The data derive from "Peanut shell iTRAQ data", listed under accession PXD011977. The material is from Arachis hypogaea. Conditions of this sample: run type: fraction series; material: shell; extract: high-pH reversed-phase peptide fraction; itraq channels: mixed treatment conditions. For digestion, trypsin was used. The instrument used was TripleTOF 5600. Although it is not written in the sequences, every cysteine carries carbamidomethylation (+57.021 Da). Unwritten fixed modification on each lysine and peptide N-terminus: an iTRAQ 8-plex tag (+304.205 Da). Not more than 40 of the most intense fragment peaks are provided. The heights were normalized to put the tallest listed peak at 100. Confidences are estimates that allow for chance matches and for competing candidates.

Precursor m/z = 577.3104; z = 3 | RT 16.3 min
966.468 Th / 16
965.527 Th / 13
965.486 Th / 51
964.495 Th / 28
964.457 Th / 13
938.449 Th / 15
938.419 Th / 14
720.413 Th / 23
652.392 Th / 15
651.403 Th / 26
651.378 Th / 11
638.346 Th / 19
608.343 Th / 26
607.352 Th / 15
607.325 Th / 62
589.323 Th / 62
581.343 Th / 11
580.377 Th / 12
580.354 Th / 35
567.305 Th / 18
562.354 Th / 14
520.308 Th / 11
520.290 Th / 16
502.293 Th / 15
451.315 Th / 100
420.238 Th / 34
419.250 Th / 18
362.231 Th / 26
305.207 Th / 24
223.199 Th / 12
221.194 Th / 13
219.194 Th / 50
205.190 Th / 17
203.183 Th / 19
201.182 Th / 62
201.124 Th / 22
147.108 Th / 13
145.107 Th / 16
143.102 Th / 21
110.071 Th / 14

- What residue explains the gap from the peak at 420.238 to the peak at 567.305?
  The step is 147.067; phenylalanine (F) has residue mass 147.068 and matches it.

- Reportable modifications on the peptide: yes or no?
  Nope.

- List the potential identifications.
  DFAGQDIEVK (good, 90%); DFAGQDIVEK (speculative, 5%)

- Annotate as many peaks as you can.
  b1 420.238
y1 451.315
b2 567.305
b3 638.346
b6 938.449

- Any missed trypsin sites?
  No.

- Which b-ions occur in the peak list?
  b1, b2, b3 and b6.